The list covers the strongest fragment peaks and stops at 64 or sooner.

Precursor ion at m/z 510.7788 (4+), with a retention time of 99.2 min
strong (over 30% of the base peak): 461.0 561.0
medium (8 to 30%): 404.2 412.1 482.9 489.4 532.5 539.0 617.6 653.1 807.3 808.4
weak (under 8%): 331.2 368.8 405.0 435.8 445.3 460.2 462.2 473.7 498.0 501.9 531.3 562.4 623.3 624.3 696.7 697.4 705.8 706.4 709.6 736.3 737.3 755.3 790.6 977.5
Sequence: [+229.1629]-ETYLALGVPGASVAEGVR + a sodium ion in place of a proton (+21.982 Da) (site open) - 40%; or none of these - 60%
Fragment assignments:
404.2: b5^2
460.2: b2
461.0: b6^2
473.7: y10-H2O^2
482.9: y10^2
489.4: b7^2
532.5: y11^2
539.0: b8^2
561.0: y12^2
617.6: y13^2
623.3: b3
624.3: b3 M+1
653.1: y14^2
736.3: b4
737.3: b4 M+1
807.3: b5
808.4: b5 M+1
977.5: b7

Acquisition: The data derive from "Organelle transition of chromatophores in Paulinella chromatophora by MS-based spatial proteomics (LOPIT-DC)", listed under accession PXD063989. The sample was obtained from Paulinella chromatophora. Conditions of this sample: material: cells; channels: 10 differential centrifugation fractions plus whole cell lysate. The proteins underwent trypsin digestion. Mass spectrometer: Orbitrap Fusion Lumos. Fragmentation method: CID. Fragment masses are of low resolution, good to about 0.5 m/z.